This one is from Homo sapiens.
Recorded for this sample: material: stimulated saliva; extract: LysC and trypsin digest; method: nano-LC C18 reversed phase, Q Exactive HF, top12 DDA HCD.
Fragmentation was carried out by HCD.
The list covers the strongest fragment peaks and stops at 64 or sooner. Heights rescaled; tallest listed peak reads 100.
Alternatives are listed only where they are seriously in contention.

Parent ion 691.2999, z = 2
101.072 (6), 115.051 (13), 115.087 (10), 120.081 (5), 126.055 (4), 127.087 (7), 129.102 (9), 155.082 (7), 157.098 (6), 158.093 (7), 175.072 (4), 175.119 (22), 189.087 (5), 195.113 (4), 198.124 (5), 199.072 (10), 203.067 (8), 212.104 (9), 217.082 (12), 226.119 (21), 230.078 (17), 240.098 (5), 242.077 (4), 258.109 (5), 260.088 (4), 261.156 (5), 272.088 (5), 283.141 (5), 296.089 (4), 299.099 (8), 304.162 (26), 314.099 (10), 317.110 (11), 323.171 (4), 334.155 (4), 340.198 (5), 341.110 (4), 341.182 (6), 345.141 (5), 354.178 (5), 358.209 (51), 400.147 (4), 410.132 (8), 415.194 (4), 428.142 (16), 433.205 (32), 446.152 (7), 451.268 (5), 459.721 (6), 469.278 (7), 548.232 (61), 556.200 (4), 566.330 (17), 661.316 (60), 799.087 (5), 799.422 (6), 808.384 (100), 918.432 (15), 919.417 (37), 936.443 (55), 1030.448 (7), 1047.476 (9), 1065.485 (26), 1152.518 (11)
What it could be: {"GGDSEQFIDEER": "firm"}
Mods: none
Elemental formula: C56H84N16O25
Calculated monoisotopic mass: 1380.5794 Da
Error: +4.3 ppm
Share of listed intensity explained: 72%
Bond coverage: 10 of 11
Organism: Homo sapiens
Order not fixed by the main ion series: none
Explained peaks:
101.072 6 immonium Q
115.051 13 b(2)
115.087 10 unknown
120.081 5 immonium F
126.055 4 unknown
127.087 7 unknown
129.102 9 unknown
155.082 7 unknown
157.098 6 unknown
158.093 7 y(1)-NH3
175.072 4 int DS-CO
175.119 22 y(1)
189.087 5 int SE-CO
195.113 4 unknown
198.124 5 unknown
199.072 10 int SE-H2O
203.067 8 int DS
212.104 9 unknown
217.082 12 int SE
226.119 21 unknown
230.078 17 b(3)
240.098 5 int EQ-H2O
242.077 4 int GDS-H2O
258.109 5 int EQ
260.088 4 int GDS
261.156 5 unknown
272.088 5 unknown
283.141 5 unknown
296.089 4 unknown
299.099 8 b(4)-H2O
304.162 26 y(2)
314.099 10 unknown
317.110 11 b(4)
323.171 4 unknown
334.155 4 unknown
340.198 5 unknown
341.110 4 unknown
341.182 6 unknown
345.141 5 int SEQ
354.178 5 unknown
358.209 51 unknown
400.147 4 unknown
410.132 8 unknown
415.194 4 y(3)-H2O
428.142 16 b(5)-H2O
433.205 32 y(3)
446.152 7 b(5)
451.268 5 unknown
459.721 6 y(7)-H2O²⁺
469.278 7 unknown
548.232 61 y(4)
556.200 4 b(6)-H2O
566.330 17 unknown
661.316 60 y(5)
799.087 5 unknown
799.422 6 unknown
808.384 100 y(6)
918.432 15 y(7)-H2O
919.417 37 y(7)-NH3
936.443 55 y(7)
1030.448 7 unknown
1047.476 9 y(8)-H2O
1065.485 26 y(8)
1152.518 11 y(9)